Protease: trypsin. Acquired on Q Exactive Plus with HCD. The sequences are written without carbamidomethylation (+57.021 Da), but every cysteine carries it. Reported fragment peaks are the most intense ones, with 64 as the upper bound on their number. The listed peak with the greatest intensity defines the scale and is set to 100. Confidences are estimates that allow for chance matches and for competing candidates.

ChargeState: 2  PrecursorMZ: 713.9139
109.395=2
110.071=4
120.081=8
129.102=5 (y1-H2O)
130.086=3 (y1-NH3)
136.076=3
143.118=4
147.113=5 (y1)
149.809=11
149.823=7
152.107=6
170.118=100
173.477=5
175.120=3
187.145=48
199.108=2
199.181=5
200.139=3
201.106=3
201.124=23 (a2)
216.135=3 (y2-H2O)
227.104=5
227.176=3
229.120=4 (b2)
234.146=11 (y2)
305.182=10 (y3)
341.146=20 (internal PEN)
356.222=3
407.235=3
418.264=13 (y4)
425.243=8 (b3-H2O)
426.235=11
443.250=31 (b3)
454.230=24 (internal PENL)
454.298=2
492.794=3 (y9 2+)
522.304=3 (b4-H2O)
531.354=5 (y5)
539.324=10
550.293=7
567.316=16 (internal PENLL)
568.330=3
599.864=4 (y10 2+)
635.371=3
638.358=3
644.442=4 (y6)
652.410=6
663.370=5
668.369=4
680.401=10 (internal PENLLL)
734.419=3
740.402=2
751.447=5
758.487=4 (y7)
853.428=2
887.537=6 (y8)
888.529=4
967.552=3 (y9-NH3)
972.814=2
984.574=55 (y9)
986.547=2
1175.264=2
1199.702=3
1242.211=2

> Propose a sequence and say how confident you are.
DLK[+86.0368]PENLLLASK
Assignment confidence: probable, 90%

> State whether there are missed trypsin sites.
Missed sites: 0.